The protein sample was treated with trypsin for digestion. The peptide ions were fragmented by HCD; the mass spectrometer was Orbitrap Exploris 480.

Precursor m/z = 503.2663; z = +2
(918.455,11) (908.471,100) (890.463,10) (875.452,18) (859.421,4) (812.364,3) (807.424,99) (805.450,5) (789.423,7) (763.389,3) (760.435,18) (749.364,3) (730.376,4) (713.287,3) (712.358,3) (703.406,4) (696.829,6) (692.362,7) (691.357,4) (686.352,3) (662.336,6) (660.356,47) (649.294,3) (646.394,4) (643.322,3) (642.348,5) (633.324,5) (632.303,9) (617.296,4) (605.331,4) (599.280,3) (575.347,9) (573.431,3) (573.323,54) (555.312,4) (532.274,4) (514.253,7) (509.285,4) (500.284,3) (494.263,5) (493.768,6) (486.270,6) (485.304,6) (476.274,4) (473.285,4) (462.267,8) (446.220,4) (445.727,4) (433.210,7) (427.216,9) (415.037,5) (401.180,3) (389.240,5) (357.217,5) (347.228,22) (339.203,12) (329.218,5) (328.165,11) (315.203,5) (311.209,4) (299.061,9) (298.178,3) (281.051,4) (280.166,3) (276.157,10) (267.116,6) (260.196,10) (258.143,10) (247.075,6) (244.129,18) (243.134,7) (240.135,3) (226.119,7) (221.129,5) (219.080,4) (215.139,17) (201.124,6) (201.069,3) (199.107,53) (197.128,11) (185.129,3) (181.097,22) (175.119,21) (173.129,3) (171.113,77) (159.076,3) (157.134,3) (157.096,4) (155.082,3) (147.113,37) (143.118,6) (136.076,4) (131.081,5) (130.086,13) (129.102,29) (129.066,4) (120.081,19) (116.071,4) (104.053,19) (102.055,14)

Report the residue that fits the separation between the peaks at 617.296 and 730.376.
Delta = 113.080; match: leucine or isoleucine (L/I) (residue mass 113.084).

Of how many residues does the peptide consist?
Number of residues: 9.

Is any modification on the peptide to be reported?
No.

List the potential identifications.
PTFSPSLEK - 0.99

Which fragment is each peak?
102.06 imm. E
120.08 imm. F
129.10 y1-H2O
130.09 y1-NH3
147.11 y1
171.11 a2
173.13 int. SL-CO
181.10 b2-H2O
199.11 b2
201.12 int. SL
215.14 int. LE-CO
243.13 int. LE
258.14 y2-H2O
276.16 y2
280.17 int. PSL-H2O
298.18 int. PSL
328.17 b3-H2O
389.24 y3
427.22 int. PSLE
433.21 b4
446.22 y8-NH3++
476.27 y4
494.26 prec-H2O++
555.31 y5-H2O
573.32 y5
599.28 b6-H2O
617.30 b6
642.35 y6-H2O
643.32 y6-NH3
660.36 y6
712.36 b7-H2O
730.38 b7
789.42 y7-H2O
807.42 y7
859.42 b8
890.46 y8-H2O
908.47 y8
Apparently also in the isolation window: MDGGALSISR/2 at m/z 503.75, with y1 175.12, b2 247.08, y4 462.27, y5 575.35, y7 703.41, y8 760.44